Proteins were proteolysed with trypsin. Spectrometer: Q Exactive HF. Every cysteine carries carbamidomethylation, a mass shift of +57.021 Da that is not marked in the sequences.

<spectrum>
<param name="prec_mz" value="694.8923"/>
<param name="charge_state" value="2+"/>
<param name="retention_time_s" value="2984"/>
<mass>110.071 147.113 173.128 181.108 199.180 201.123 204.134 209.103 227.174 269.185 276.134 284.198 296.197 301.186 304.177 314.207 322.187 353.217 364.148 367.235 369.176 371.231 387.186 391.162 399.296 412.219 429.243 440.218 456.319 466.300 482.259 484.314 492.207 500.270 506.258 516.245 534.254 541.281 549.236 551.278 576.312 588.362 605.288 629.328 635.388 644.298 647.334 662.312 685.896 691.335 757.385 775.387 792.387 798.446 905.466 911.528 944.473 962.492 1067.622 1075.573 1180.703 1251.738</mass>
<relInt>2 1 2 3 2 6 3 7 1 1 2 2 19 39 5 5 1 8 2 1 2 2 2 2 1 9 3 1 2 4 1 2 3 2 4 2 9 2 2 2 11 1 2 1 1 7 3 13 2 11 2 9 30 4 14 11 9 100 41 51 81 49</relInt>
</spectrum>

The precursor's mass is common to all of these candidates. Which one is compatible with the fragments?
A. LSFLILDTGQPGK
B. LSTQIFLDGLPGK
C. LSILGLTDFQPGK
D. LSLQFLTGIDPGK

The answer is LSILGLTDFQPGK, option C. Matched b and y ions stand at 5 for A, 4 for B, 13 for C and 6 for D.

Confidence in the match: confident
Peak identities:
ion	m/z
y9	962.49
y10	1075.57
y3	301.19
y7	792.39
b3-H2O	296.20
y8	905.47
y6	691.34
y5	576.31
y4-NH3	412.22
y9-H2O	944.47
b2	201.12
b3	314.21
b5-H2O	466.30
TDFQ internal	492.21
y2	204.13
y4	429.24
a2	173.13
SILG internal	371.23
GLTD internal	387.19
FQ internal	276.13
IL-CO internal	199.18
TDF internal	364.15
a5	456.32
ILG internal	284.20
DFQ internal	391.16
b5	484.31
y1	147.11
IL internal	227.17